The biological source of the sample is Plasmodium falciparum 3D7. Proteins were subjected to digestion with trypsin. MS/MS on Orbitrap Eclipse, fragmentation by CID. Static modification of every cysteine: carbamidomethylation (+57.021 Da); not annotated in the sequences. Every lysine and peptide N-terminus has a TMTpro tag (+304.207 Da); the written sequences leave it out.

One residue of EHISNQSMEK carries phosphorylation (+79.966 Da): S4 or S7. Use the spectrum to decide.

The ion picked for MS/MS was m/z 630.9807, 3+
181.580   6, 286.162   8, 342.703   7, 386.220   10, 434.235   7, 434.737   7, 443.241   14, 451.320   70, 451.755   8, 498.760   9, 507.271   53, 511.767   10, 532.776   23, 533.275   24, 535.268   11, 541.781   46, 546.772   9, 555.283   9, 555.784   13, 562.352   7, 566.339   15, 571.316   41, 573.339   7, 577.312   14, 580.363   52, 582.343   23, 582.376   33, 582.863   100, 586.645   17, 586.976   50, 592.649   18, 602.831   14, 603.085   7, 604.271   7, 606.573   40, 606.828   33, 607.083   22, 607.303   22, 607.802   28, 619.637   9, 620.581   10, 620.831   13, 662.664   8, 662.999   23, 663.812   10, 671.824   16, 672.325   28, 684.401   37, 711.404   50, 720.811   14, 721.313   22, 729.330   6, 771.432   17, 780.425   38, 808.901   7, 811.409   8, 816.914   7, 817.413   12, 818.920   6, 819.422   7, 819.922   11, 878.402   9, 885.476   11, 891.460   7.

It is S7, and not S4, that fits b5^2 at 443.241, b6^2 at 507.271 and b4 at 771.432. Position of the modification: S7. Written out: EHISNQS[Phospho]MEK.

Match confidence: almost certain, 99%
Matched peaks:
451.320  y1
507.271  b6^2
580.363  y2
711.404  y3
541.781  b7-98^2
571.316  b2
780.425  y4-98
684.401  b3
607.802  b8-98^2 M+1
721.313  b9^2 M+1
607.303  b8-98^2
771.432  b4
671.824  b9-98^2
443.241  b5^2
720.811  b9^2
555.784  y7-98^2 M+1
885.476  b5
511.767  y6-98^2
386.220  b4^2
555.283  y7-98^2
878.402  y4
498.760  b6-17^2
286.162  b2^2
604.271  y7^2
562.352  y2-18
342.703  b3^2
434.737  b5-18^2 M+1
434.235  b5-18^2